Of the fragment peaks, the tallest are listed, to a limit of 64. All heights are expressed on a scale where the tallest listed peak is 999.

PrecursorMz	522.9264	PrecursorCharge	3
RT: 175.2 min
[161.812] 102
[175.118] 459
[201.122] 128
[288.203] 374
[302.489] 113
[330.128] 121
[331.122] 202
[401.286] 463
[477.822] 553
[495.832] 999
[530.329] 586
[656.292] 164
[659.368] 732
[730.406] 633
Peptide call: TNDLETYAEEIIR (firm, 99%)
Molecular formula: C67H107N17O26; Precursor error: +0.0 ppm; Protein match: ornithine decarboxylase (speC, Q9HVQ3); Protein positions: 236-248
Explained peaks:
659.368 y(5)
730.406 y(6)
530.329 y(4)
401.286 y(3)
175.118 y(1)
288.203 y(2)
331.122 b(3)
656.292 b(6)-H2O
330.128 int. AEE

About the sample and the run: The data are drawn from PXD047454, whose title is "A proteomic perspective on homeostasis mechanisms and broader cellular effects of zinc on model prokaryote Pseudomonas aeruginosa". The sample originates from Pseudomonas aeruginosa PAO1. Sample details: material: cells; medium: M9 minimal medium; time: 16 h (mid-log phase). Cleavage enzyme: trypsin. Tandem mass spectra were obtained on Q Exactive.